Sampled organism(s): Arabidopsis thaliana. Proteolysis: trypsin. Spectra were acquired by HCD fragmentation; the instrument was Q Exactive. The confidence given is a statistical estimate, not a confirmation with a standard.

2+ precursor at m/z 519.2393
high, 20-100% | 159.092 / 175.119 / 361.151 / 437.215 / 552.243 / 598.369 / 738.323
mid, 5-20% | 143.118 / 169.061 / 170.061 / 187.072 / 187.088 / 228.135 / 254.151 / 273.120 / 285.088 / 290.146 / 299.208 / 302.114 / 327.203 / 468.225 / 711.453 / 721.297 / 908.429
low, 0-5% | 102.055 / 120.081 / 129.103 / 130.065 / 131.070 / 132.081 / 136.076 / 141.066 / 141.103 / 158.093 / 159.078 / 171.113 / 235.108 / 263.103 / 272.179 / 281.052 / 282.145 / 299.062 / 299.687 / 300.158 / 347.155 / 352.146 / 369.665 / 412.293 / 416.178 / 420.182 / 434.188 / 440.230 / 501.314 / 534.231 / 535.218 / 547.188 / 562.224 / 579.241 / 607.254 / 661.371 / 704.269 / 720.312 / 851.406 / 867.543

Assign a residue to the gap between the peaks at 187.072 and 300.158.
Difference 113.086, in line with leucine or isoleucine (L/I) (residue mass 113.084).

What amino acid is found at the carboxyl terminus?
R = arginine.

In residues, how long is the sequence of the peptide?
8 residues.

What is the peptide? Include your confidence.
1. EGIWDFDR, probability 0.99

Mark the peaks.
175.119 (y1) | 290.146 (y2) | 437.215 (y3) | 552.243 (y4) | 738.323 (y5) | 369.665 (y5++) | 851.406 (y6) | 908.429 (y7) | 187.072 (b2) | 300.158 (b3) | 158.093 (y1-NH3) | 273.120 (y2-NH3) | 534.231 (y4-H2O) | 535.218 (y4-NH3) | 720.312 (y5-H2O) | 721.297 (y5-NH3) | 361.151 (y5-NH3++) | 169.061 (b2-H2O) | 282.145 (b3-H2O) | 468.225 (b4-H2O) | 102.055 (a1) | 159.078 (a2) | 143.118 (internal GI-CO) | 171.113 (internal GI) | 235.108 (internal DF-CO) | 263.103 (internal DF) | 302.114 (internal WD) | 120.081 (imm F) | 159.092 (imm W)

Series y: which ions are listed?
y1, y2, y3, y4, y5, y6 and y7.

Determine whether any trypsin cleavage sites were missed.
The peptide contains none.

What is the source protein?
4-alpha-glucanotransferase DPE2 (DPE2, Q8RXD9), residues 600 to 607 (not unique: other genes encoding it, 4).

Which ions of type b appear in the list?
b2 and b3.